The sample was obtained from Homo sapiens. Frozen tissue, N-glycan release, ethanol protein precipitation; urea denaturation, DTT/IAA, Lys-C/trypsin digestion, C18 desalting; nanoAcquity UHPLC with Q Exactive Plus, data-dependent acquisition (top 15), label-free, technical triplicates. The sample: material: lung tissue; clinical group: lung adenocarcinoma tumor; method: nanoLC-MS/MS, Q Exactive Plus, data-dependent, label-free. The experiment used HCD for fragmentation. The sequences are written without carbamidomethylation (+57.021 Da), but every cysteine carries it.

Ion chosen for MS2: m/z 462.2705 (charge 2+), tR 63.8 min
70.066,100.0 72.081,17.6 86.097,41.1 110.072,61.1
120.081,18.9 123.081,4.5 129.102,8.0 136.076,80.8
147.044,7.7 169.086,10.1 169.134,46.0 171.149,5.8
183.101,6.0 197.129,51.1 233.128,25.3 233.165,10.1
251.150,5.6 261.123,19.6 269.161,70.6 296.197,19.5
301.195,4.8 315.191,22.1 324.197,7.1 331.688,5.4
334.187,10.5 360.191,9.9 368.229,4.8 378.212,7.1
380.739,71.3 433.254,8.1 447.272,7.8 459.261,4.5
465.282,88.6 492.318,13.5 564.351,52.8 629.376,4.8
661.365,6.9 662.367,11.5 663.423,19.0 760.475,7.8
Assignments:
70.066  immonium P
72.081  immonium V
86.097  immonium L/I
110.072  immonium H
136.076  immonium Y
169.134  PV-CO internal
197.129  PV internal
233.128  a_2+
251.150  y_2-H2O+
261.123  b_2+
269.161  y_2+
296.197  PVV internal
334.187  PVH internal
360.191  b_3+
368.229  y_3+
380.739  y_7++
433.254  VPVH internal
447.272  y_4-H2O+
459.261  b_4+
465.282  y_4+
492.318  PVVPV internal
564.351  y_5+
629.376  PVVPVH internal
663.423  y_6+
760.475  y_7+
Peptide matches:
1. YPVVPVHL (0.99)
Formula: C46H70N10O10; Precursor error: -1.3 ppm; Share of listed intensity explained: 86%; Cleavages seen: 6 of 7